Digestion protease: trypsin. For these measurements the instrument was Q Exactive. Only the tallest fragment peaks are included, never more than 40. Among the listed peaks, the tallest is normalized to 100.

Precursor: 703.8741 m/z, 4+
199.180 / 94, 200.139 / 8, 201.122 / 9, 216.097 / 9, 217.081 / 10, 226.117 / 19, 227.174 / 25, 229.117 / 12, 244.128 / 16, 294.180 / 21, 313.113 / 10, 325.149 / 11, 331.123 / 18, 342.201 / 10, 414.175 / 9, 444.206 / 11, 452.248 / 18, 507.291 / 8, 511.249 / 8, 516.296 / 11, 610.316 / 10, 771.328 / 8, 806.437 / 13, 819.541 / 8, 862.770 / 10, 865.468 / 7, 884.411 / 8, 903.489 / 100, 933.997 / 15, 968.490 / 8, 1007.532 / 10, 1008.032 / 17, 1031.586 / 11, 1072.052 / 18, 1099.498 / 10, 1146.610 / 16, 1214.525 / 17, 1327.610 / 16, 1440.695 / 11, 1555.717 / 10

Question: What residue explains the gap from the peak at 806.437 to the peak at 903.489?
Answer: The observed gap, 97.052, agrees with the residue mass of proline (P), 97.053.

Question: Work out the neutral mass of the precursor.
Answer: 2811.467 Da, found by subtracting 1.00728 from the m/z and multiplying the difference by 4.

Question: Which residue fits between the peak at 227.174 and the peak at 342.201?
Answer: The two peaks differ by 115.027; this matches aspartate (D), residue mass 115.027.

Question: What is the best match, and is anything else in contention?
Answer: LLDTNIEFHELDLLDKPGLENVFK, probability 99%

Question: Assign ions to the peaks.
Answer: a2 = 199.180, internal-LD-CO = 201.122, internal-TN = 216.097, internal-DT = 217.081, b2 = 227.174, internal-LD = 229.117, internal-DK = 244.128, y2 = 294.180, internal-DTN-H2O = 313.113, internal-DTN = 331.123, b3 = 342.201, internal-EFH = 414.175, internal-LDTN = 444.206, y8^2+ = 452.248, y4 = 507.291, internal-PGLEN = 511.249, y9^2+ = 516.296, internal-PGLENV = 610.316, y7 = 806.437, y22^3+ = 862.770, y15^2+ = 865.468, y8 = 903.489, y16^2+ = 933.997, y17^2+ = 1007.532, y17^2+ iso1 = 1008.032, y9 = 1031.586, y18^2+ = 1072.052, y10 = 1146.610, b12 = 1440.695

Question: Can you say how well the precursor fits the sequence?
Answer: Computed m/z 703.8746, giving -0.8 ppm error.

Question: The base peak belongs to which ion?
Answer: m/z 903.489, ion y8, the last 8 residues (PGLENVFK), charge 1+.

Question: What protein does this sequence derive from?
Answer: UDP-glucose 4-epimerase (GALE, A0A671YU19), residues 55 to 78.